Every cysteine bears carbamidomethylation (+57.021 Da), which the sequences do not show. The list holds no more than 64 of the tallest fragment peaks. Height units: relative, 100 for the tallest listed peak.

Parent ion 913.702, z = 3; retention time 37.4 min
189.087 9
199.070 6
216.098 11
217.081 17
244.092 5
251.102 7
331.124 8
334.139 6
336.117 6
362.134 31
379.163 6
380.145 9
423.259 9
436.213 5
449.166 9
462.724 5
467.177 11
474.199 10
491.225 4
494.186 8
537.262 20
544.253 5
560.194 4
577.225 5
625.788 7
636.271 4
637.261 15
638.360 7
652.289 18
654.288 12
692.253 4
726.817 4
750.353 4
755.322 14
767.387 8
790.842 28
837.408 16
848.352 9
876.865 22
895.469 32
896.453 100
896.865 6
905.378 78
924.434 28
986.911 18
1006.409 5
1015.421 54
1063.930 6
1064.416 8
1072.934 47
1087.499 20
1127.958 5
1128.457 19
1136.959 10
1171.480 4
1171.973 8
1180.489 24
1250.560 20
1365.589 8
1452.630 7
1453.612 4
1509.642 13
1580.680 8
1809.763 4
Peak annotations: 436.21 [y4+], 537.26 [y5+ +T], 652.29 [y6+ +D], 837.41 [y8+ +GK], 924.43 [y9+ +S], 462.72 [y9++], 1087.50 [y10+ +Y], 544.25 [y10++], 1250.56 [y11+ +Y], 625.79 [y11++], 1365.59 [y12+ +D], 1452.63 [y13+ +S], 726.82 [y13++], 1509.64 [y14+ +G], 755.32 [y14++], 1580.68 [y15+ +A], 790.84 [y15++], 848.35 [y16++ +D], 876.87 [y17++ +G], 1809.76 [y18+ +G], 905.38 [y18++], 986.91 [y19++ +Y], 1015.42 [y20++ +G], 1072.93 [y21++ +D], 1136.96 [y22++ +Q], 1180.49 [y23++ +S], 217.08 [b2+ +DT], 380.15 [b3+ +Y], 467.18 [b4+ +S], 896.87 [y18-NH3++], 1006.41 [y20-H2O++], 1063.93 [y21-H2O++], 1064.42 [y21-NH3++], 1127.96 [y22-H2O++], 1128.46 [y22-NH3++], 1171.48 [y23-H2O++], 1171.97 [y23-NH3++], 199.07 [b2-H2O+], 362.13 [b3-H2O+], 449.17 [b4-H2O+], 577.23 [b5-H2O+], 692.25 [b6-H2O+], 189.09 [a2+], 216.10 [internal SQ], 244.09 [internal QD], 251.10 [internal YS], 331.12 [internal SQD], 336.12 [internal DGY], 379.16 [internal YSQ], 494.19 [internal YSQD]
Peptide matches:
1. DTYSQDGYGGDAGSDYYSGKDTSSSR	0.99
Mods: none | Elemental formula: C112H159N31O50 | Cleavages seen: 20 of 25 | Protein match: RRM domain-containing protein (A0A7M7Q5Y7) | Position in protein: 147-172 | Species: Nasonia vitripennis | Neutral mass: 2738.084 Da | Residues the ladder does not order: D1-T2, G19-K20, S23-R26

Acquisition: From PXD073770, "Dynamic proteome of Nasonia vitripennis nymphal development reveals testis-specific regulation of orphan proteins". The sample comes from Nasonia vitripennis. The enzyme used for digestion was trypsin. MS/MS acquired on Q Exactive HF.